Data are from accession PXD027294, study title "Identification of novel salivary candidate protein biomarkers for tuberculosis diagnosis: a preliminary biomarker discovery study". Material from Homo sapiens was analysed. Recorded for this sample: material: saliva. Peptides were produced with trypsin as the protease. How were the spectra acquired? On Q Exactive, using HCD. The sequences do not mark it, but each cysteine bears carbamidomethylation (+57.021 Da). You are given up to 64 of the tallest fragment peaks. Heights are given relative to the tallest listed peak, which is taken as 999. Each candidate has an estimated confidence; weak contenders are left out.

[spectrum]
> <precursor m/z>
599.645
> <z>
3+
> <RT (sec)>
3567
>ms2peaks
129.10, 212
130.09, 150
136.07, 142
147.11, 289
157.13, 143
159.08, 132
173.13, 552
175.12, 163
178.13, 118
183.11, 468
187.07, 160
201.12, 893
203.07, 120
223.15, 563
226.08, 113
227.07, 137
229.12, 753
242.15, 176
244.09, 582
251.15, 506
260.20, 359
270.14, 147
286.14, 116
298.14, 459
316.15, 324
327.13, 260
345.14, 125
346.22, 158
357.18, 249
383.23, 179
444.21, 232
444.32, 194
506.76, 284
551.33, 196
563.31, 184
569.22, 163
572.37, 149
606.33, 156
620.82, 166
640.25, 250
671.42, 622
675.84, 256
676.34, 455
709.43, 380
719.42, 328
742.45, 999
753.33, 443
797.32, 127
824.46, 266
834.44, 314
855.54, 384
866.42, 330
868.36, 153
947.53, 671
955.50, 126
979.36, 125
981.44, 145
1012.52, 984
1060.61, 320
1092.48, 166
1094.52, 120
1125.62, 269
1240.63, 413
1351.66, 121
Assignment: LDSLQDIGMDHQALLK 99%
Elemental formula: C77H129N21O26S
Calculated monoisotopic mass: 1795.9138 Da
Explained intensity: 42%
Cleavages seen: 12 of 15
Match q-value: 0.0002
From protein: Nucleobindin-2 (NUCB2, P80303)
Assignments:
129.10	y(1)-H2O
130.09	y(1)-NH3
147.11	y(1)
201.12	a(2)
229.12	b(2)
260.20	y(2)
286.14	DIG internal
298.14	b(3)-H2O
316.15	b(3)
357.18	LQD internal
444.21	DSLQ internal
444.32	y(4)
506.76	y(9)^2
563.31	y(10)^2
572.37	y(5)
620.82	y(11)^2
675.84	y(12)-H2O^2
676.34	y(12)-NH3^2
709.43	y(6)
824.46	y(7)
955.50	y(8)
1012.52	y(9)
1240.63	y(11)
1351.66	y(12)-NH3